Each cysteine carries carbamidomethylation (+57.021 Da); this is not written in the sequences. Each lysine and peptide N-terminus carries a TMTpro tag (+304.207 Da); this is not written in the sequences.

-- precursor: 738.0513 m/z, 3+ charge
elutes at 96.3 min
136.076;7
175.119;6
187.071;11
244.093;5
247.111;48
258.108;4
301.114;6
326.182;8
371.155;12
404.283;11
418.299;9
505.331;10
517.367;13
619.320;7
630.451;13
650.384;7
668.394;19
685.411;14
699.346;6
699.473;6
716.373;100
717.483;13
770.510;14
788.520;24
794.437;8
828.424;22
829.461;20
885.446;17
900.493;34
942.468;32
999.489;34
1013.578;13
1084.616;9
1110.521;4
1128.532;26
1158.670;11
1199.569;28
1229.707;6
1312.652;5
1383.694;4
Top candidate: LSYCGGGEALAIPFEPAR - almost certain, 99%
Formula: C93[13C]7H155N23[15N]2O29S; Precursor error: +0.1 ppm; Share of listed intensity explained: 70%; Backbone bonds with an ion: 14 of 17; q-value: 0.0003; Protein match: UPF0598 protein C8orf82 homolog (Q642A4); Location: 129-146; Order not fixed by the main ion series: F14-A17
Assigned peaks:
175.119 y1+
619.320 y5+
716.373 y6+
829.461 y7+
900.493 y8+
1013.578 y9+
1084.616 y10+
418.299 b1+
505.331 b2+
668.394 b3+
828.424 b4+
885.446 b5+
942.468 b6+
999.489 b7+
1128.532 b8+
1199.569 b9+
1312.652 b10+
1383.694 b11+
326.182 y3-NH3+
699.346 y6-NH3+
650.384 b3-H2O+
1110.521 b8-H2O+
187.071 int GE
244.093 int GGE
258.108 int GEA
301.114 int GGGE
136.076 Y immonium

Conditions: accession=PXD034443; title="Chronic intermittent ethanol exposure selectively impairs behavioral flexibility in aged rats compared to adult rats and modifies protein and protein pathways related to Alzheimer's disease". The sample originates from Rattus norvegicus. Sample conditions: material: hippocampus; time: young adult (8 weeks old at start); tmt mix: ethanol gavage and water gavage rats; fraction: 4. Peptides were produced with trypsin as the protease. For these measurements the instrument was Q Exactive HF.